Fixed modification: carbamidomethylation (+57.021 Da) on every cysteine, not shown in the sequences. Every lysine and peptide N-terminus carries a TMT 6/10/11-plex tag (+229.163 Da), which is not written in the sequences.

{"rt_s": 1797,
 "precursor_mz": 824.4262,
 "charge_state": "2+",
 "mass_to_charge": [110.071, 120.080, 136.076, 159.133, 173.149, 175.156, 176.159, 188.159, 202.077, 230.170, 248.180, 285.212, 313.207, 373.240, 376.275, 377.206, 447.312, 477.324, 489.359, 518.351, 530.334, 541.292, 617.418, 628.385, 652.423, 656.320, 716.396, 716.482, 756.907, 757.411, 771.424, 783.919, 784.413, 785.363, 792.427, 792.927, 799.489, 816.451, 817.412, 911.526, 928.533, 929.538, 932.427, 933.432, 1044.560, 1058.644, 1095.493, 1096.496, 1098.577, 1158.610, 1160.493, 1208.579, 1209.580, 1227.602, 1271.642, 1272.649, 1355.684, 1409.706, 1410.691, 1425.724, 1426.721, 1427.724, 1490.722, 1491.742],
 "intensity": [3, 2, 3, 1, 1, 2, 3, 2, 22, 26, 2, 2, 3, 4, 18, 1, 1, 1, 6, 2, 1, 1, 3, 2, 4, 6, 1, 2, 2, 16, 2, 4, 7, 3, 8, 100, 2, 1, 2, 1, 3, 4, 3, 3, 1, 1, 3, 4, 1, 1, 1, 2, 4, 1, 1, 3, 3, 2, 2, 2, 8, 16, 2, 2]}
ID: M(+15.99)NNDEFYIK
Match probability: 90%
Close rivals: none
PTMs: oxidation on M1; Formula: C68[13C]8H116N14[15N]2O22S; Calculated monoisotopic mass: 1646.8380 Da; Precursor mass error: -0.1 ppm; Share of listed intensity explained: 28%; Cleavages seen: 6 of 8; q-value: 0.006; Measured neutral mass: 1646.838 Da
Identified fragments: 120.08 (imm F) | 136.08 (imm Y) | 230.17 (intact tag) | 376.28 (y1) | 377.21 (b1) | 489.36 (y2) | 541.29 (b3-CH4SO) | 652.42 (y3) | 656.32 (b4-CH4SO) | 785.36 (b5-CH4SO) | 792.43 (precursor-CH4SO 2+) | 799.49 (y4) | 928.53 (y5) | 932.43 (b6-CH4SO) | 933.43 (b6-CH4SO 13C) | 1095.49 (b7-CH4SO) | 1096.50 (b7-CH4SO 13C) | 1208.58 (b8-CH4SO) | 1271.64 (y8)

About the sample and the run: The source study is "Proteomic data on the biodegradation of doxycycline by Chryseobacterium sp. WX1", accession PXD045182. Origin (species): Chryseobacterium sp. P567. Sample conditions: strain: WX1; material: cells; time: 24 h; medium: doxycycline degradation medium. The proteins underwent trypsin digestion. Tandem mass spectra were obtained on Orbitrap Exploris 480 by means of HCD fragmentation.